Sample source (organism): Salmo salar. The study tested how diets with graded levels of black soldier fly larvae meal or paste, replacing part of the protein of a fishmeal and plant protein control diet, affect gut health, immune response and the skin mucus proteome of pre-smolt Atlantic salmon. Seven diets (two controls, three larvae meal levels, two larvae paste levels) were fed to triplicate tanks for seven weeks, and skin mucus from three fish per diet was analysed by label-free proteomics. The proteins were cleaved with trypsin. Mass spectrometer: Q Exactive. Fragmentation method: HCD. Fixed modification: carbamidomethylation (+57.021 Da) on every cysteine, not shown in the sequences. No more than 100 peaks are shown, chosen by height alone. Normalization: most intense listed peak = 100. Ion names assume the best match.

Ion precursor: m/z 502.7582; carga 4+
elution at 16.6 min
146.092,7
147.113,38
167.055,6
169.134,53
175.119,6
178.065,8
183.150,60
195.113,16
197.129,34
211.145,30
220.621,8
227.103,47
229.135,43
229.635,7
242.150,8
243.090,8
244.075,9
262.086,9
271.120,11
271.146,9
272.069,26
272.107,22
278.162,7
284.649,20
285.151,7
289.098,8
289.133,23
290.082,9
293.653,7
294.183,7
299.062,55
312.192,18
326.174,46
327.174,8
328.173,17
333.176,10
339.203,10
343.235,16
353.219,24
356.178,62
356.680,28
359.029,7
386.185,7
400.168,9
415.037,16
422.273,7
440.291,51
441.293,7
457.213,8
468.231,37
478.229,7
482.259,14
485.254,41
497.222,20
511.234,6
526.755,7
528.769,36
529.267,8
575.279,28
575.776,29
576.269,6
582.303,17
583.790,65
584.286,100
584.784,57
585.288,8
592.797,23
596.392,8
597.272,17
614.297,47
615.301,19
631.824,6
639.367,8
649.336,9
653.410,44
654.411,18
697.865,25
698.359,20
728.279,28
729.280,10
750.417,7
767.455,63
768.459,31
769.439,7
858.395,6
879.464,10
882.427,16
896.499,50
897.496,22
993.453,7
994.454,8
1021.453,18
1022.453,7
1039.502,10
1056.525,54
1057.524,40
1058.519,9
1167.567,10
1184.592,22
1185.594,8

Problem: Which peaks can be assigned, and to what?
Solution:
* 147.113 = y1
* 169.134 = internal-PV-CO
* 183.150 = internal-PL-CO
* 195.113 = internal-PP
* 197.129 = internal-PV
* 211.145 = internal-PL
* 227.103 = internal-EP
* 242.150 = internal-LQ
* 262.086 = internal-CE-CO
* 271.120 = b2-H2O
* 272.069 = internal-CE-H2O
* 272.107 = b2-NH3
* 289.098 = internal-QC
* 289.133 = b2
* 290.082 = internal-CE
* 294.183 = internal-PPV
* 326.174 = internal-PVE
* 327.174 = internal-PVE isotope
* 328.173 = internal-NGR
* 339.203 = internal-PLQ
* 343.235 = y3
* 356.178 = b6^2
* 356.680 = b6^2 isotope
* 386.185 = b3
* 440.291 = y4
* 441.293 = y4 isotope
* 457.213 = internal-ENGR
* 468.231 = b4-NH3
* 485.254 = b4
* 528.769 = y9^2
* 529.267 = y9^2 isotope
* 583.790 = y10-H2O^2
* 584.286 = y10-NH3^2
* 584.784 = y10-NH3^2 isotope
* 585.288 = y10-NH3^2 2nd isotope
* 592.797 = y10^2
* 596.392 = y5
* 597.272 = b5-NH3
* 614.297 = b5
* 615.301 = b5 isotope
* 649.336 = y11^2
* 653.410 = y6
* 654.411 = y6 isotope
* 697.865 = y12^2
* 750.417 = y7-NH3
* 767.455 = y7
* 768.459 = y7 isotope
* 879.464 = y8-NH3
* 896.499 = y8
* 897.496 = y8 isotope
* 1039.502 = y9-NH3
* 1056.525 = y9
* 1057.524 = y9 isotope
* 1058.519 = y9 2nd isotope
* 1167.567 = y10-NH3
* 1184.592 = y10
* 1185.594 = y10 isotope

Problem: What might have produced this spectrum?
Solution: CKPVEPLQCENGRPPVK
P(correct): 99%

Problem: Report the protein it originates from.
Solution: Intestinal mucin-like protein (LOC106591145, A0ABM3CIE7), residues 279 to 295; the same sequence is also encoded elsewhere (other genes: 2).

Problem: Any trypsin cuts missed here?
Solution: Count: 0.

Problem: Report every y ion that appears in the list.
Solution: y1, y3, y4, y5, y6, y7, y8, y9, y10, y11 and y12.

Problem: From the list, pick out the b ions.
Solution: b2, b3, b4, b5 and b6.